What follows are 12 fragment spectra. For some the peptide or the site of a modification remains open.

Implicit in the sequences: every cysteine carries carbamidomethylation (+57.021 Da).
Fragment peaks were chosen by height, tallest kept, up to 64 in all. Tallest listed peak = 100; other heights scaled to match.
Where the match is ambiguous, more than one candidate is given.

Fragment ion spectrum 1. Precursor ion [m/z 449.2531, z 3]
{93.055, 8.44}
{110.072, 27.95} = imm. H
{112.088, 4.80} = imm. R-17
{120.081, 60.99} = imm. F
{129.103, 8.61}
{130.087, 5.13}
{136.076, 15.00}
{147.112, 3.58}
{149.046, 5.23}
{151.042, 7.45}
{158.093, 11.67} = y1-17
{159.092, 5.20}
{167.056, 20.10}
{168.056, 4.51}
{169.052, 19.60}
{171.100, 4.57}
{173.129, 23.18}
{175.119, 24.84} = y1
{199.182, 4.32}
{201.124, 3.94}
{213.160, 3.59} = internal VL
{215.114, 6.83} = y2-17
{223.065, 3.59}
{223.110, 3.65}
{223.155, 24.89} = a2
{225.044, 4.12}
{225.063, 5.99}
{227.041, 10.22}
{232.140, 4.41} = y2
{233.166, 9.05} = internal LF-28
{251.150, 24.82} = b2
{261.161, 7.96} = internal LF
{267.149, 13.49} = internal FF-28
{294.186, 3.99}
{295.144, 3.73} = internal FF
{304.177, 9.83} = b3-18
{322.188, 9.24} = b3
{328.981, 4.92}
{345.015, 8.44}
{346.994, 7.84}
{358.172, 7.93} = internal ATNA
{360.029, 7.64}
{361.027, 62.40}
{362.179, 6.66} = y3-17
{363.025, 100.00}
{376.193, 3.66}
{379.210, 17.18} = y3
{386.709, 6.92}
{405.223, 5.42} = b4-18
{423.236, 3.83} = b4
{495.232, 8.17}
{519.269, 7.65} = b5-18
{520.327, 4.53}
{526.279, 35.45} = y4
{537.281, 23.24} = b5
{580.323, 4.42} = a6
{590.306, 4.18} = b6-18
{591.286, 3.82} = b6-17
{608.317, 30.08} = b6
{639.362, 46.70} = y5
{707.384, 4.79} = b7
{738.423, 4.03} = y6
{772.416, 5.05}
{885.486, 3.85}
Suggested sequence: HIATNAVLFFGR - 0.99
Modified residues: none | Precursor error: +5.4 ppm | Matched intensity: 54% | Measured neutral mass: 1344.737 Da | Order not shown by the fragments: H1-I2

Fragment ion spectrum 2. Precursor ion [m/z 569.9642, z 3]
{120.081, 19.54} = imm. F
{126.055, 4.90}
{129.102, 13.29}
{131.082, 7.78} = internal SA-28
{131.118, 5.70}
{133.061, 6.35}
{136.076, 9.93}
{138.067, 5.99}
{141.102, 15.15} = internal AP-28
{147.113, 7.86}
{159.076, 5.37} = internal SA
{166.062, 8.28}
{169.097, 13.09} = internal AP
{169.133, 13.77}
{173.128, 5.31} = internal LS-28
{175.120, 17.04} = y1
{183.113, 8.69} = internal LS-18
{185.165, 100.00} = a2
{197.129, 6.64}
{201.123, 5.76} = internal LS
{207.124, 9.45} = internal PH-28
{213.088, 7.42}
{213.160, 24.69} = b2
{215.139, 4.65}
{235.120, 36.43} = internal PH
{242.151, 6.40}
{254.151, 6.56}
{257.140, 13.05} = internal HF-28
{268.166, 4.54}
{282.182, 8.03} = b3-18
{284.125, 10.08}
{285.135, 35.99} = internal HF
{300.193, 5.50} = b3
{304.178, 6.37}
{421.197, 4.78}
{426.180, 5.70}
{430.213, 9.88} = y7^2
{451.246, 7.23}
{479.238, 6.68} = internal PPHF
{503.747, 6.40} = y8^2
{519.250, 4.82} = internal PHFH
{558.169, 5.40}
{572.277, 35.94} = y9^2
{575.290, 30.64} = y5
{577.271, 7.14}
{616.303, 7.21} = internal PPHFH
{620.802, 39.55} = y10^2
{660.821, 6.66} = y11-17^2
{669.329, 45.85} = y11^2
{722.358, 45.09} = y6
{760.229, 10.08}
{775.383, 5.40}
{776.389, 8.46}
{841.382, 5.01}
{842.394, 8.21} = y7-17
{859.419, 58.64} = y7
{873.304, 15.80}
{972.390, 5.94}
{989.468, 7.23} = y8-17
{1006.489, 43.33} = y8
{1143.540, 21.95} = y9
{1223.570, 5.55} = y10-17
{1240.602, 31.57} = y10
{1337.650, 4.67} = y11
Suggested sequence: VLSAPPHFHFGQTNR - 0.99
Modified residues: none | Precursor error: +3.9 ppm | Matched intensity: 78% | Measured neutral mass: 1706.871 Da | Order not shown by the fragments: V1-L2, G11-N14

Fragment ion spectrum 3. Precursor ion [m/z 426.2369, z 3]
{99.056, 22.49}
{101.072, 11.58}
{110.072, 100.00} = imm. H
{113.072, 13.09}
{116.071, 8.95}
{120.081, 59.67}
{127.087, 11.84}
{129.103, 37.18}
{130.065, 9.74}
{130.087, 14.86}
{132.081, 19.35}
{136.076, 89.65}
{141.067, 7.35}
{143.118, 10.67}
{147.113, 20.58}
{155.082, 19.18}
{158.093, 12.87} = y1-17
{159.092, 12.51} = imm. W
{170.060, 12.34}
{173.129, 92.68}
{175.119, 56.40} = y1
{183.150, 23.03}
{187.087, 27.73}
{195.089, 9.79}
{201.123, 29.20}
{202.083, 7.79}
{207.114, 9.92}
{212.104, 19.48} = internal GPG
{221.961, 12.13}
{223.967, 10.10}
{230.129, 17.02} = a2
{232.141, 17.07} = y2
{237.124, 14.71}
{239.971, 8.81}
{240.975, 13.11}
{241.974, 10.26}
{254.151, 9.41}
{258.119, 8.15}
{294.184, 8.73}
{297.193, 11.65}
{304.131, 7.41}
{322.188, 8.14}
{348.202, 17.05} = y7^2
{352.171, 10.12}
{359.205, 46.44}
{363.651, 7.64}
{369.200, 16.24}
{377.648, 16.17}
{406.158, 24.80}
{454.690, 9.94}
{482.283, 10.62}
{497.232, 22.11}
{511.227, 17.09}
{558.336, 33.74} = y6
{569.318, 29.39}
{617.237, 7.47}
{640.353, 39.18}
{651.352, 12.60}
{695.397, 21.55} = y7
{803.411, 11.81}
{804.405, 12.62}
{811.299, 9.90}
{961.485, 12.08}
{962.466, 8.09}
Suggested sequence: AWGPGLHGGIVGR - 0.90
Modified residues: none | Precursor error: +4.1 ppm | Matched intensity: 23% | Measured neutral mass: 1275.689 Da | Order not shown by the fragments: A1-L6, G8-V11

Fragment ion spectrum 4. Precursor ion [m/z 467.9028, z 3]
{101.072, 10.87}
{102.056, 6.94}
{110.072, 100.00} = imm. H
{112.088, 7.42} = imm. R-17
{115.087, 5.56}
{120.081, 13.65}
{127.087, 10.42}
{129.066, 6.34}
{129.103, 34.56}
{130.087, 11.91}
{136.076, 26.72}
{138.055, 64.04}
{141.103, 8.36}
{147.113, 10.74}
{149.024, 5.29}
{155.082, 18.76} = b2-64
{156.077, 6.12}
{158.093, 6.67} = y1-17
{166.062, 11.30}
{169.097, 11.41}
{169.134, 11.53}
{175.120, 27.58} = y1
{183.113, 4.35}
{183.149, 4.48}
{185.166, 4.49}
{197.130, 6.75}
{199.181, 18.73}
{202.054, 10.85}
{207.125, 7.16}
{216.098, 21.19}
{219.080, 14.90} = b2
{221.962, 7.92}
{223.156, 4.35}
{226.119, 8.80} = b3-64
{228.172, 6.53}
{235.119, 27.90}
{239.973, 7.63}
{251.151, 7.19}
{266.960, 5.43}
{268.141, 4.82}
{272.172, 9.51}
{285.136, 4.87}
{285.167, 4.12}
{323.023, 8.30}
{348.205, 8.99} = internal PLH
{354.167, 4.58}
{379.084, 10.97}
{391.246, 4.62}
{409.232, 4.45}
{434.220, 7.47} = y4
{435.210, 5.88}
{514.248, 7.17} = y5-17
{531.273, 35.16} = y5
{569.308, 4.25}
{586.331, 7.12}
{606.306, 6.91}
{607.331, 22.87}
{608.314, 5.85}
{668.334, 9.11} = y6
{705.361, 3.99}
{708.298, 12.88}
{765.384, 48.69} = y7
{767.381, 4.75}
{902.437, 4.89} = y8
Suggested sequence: AM(+15.99)APLHPHPAGMR - 0.99
Modified residues: oxidation on M2 | Precursor error: +4.3 ppm | Matched intensity: 37% | Measured neutral mass: 1400.687 Da | Order not shown by the fragments: A1-M2, A3-L5, A10-M12

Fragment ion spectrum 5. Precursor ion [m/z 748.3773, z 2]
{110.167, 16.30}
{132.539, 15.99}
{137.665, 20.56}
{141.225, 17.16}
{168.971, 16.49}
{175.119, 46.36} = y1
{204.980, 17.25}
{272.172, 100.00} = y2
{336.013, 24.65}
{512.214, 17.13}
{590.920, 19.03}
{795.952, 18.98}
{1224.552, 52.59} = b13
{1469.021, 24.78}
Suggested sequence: STEGEEPAVGPGLPR - 0.60; or anything else - 0.40
Measured neutral mass: 1494.740 Da

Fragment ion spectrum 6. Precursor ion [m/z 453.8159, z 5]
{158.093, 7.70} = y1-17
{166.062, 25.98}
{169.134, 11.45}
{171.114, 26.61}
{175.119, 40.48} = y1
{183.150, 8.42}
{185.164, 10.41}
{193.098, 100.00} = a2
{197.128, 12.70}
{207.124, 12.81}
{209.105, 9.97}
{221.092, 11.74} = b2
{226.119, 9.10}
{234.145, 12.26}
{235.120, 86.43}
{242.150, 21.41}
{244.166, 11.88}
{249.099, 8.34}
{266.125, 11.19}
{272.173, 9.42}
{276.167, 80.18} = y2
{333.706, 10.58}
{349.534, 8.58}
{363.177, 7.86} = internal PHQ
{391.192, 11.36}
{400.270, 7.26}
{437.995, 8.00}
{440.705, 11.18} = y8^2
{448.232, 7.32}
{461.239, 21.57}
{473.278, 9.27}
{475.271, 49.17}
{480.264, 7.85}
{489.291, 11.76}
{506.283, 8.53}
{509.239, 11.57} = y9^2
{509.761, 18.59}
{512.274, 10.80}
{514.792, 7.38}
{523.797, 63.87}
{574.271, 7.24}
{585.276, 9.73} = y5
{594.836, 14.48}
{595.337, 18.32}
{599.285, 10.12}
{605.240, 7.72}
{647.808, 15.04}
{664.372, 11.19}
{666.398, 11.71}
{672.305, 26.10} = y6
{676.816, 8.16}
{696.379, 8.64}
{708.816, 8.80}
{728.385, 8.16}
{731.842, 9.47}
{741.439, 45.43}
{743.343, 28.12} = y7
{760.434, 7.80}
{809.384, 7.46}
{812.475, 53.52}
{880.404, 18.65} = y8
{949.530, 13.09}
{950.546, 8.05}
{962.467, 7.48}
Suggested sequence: GYLGPPHQGPPM(+15.99)HHASGHDTR - 0.90
Modified residues: oxidation on M12 | Precursor error: +6.1 ppm | Matched intensity: 30% | Measured neutral mass: 2264.043 Da | Order not shown by the fragments: G1-Y2, L3-M12, G17-D19

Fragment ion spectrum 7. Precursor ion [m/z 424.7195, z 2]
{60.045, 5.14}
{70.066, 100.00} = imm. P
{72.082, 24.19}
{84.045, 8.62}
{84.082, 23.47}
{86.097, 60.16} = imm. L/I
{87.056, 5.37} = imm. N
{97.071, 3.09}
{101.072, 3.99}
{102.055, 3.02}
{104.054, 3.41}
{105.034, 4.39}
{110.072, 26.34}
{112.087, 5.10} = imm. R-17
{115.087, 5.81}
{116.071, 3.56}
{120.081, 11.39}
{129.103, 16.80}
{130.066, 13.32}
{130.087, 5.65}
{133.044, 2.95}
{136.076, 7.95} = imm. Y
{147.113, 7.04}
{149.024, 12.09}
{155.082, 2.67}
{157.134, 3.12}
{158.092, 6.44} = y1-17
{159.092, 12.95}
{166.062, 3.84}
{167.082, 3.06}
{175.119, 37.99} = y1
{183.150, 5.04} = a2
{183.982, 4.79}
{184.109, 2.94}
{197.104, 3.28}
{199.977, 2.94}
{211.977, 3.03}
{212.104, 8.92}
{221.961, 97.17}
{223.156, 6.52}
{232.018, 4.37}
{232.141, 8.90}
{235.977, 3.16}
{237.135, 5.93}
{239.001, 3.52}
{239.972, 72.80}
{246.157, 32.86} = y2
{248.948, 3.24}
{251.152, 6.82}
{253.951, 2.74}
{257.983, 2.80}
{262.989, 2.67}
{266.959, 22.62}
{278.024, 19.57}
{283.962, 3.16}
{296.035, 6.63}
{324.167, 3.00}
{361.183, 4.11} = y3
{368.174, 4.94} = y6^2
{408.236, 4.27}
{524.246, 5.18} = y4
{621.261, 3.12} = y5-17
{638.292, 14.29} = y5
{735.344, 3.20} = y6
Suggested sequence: LPNYDAR - 0.99
Modified residues: none | Precursor error: +6.6 ppm | Matched intensity: 36% | Measured neutral mass: 847.424 Da | Order not shown by the fragments: none

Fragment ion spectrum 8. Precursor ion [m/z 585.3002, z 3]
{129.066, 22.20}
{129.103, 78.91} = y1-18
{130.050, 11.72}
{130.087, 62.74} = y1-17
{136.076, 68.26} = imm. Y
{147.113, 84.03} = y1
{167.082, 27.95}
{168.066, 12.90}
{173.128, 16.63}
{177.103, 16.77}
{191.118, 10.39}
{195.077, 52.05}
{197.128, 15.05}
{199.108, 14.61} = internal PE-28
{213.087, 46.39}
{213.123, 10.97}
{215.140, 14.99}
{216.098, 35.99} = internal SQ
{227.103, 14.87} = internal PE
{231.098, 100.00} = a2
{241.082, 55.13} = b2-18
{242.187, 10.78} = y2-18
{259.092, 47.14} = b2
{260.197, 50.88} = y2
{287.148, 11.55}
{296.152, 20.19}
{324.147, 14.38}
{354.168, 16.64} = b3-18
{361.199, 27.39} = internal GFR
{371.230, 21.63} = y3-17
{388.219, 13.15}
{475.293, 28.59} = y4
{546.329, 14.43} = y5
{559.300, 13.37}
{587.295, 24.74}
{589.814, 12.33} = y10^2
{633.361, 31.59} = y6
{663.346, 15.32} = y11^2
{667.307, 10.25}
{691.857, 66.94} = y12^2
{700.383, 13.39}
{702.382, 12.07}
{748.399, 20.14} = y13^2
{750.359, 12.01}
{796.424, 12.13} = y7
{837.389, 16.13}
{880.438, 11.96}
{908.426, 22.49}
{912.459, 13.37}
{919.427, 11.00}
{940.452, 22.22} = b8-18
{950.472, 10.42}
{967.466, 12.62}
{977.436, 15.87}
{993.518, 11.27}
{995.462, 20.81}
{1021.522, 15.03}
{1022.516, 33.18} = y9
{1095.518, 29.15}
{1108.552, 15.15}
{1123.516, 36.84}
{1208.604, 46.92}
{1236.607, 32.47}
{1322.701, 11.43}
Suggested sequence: EELGFRPEYSASQLK - 0.99
Modified residues: none | Precursor error: +6.0 ppm | Matched intensity: 56% | Measured neutral mass: 1752.879 Da | Order not shown by the fragments: P7-E8, S12-Q13

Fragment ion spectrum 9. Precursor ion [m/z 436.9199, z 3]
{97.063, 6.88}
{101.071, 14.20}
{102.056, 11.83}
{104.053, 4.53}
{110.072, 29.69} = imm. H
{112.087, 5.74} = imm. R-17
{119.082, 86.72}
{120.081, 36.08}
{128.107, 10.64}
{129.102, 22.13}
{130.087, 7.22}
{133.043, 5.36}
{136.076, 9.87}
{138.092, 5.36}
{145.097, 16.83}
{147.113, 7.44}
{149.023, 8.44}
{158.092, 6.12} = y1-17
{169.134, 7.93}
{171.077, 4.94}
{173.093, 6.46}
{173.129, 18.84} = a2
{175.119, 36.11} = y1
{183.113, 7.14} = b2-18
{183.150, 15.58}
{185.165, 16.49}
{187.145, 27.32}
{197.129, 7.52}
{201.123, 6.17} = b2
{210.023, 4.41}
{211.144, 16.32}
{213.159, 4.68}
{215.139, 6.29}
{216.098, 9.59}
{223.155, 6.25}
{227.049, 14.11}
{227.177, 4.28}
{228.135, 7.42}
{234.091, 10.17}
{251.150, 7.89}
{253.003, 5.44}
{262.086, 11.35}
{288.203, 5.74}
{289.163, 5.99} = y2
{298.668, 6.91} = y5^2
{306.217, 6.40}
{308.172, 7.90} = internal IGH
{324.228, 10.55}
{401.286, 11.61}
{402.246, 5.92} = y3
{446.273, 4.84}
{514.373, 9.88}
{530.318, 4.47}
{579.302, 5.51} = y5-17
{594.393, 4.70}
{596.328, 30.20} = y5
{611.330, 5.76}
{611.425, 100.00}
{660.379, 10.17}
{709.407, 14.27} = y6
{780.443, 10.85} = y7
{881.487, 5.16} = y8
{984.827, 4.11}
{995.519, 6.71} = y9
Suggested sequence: VTINTAIGHINR - 0.99
Modified residues: none | Precursor error: +5.3 ppm | Matched intensity: 25% | Measured neutral mass: 1307.738 Da | Order not shown by the fragments: V1-T2, G8-H9

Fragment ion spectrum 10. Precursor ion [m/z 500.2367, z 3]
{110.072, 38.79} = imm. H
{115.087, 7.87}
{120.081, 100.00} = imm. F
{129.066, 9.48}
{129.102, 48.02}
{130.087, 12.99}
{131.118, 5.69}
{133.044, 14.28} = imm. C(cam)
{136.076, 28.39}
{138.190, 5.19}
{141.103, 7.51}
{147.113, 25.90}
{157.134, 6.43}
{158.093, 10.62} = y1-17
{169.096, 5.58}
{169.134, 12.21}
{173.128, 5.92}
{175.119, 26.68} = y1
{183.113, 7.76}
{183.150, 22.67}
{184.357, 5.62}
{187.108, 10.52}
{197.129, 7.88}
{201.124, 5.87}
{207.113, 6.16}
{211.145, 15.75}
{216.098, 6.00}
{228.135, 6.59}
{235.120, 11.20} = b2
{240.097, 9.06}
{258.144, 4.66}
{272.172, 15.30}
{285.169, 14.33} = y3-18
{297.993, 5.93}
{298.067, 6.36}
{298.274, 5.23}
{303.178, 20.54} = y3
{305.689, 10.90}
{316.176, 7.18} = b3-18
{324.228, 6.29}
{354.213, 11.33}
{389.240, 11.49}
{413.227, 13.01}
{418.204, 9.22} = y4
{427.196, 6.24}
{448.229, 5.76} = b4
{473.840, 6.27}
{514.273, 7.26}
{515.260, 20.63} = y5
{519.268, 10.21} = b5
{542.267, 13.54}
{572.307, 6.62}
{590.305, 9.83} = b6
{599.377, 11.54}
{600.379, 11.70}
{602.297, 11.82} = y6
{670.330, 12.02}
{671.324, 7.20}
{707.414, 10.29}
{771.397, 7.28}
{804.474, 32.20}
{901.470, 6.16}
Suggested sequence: HPVNAACFSPDGAR - 0.99
Modified residues: only the fixed ones | Precursor error: +6.6 ppm | Matched intensity: 38% | Measured neutral mass: 1497.688 Da | Order not shown by the fragments: H1-P2, V3-N4, C7-F8, G12-A13

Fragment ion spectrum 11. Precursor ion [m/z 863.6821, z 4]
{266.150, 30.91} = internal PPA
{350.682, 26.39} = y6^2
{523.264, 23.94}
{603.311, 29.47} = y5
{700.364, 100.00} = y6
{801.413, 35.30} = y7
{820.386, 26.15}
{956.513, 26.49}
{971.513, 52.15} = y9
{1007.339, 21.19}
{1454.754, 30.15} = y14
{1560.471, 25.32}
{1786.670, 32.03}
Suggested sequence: GAMPPAPVPAGTPAPPGPATMMPDGTLGLTPPTTER - 0.60; or anything else - 0.40
Measured neutral mass: 3450.699 Da

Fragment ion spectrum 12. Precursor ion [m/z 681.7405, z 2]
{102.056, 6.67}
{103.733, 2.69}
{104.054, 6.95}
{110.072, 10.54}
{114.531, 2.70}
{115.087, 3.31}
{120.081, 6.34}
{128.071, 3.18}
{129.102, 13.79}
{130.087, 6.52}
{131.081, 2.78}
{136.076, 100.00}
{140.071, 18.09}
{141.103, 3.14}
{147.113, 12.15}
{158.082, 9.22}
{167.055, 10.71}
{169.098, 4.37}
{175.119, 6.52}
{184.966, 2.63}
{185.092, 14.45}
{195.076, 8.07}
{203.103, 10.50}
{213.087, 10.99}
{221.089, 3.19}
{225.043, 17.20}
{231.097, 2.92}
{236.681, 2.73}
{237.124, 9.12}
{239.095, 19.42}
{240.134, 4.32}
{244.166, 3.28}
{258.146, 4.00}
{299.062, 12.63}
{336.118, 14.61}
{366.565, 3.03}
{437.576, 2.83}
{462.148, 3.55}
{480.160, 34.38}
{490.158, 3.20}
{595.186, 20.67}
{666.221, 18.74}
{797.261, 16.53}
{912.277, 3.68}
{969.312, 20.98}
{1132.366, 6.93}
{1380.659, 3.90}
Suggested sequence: no peptide assigned
Measured neutral mass: 1361.466 Da

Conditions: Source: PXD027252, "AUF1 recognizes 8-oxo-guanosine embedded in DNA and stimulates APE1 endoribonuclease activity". Sample origin: Homo sapiens. Conditions of this sample: treatment: bait: dsDNA with 8-oxo-riboG. Proteolytic enzyme: trypsin. Fragmentation by HCD; spectra measured on Q Exactive.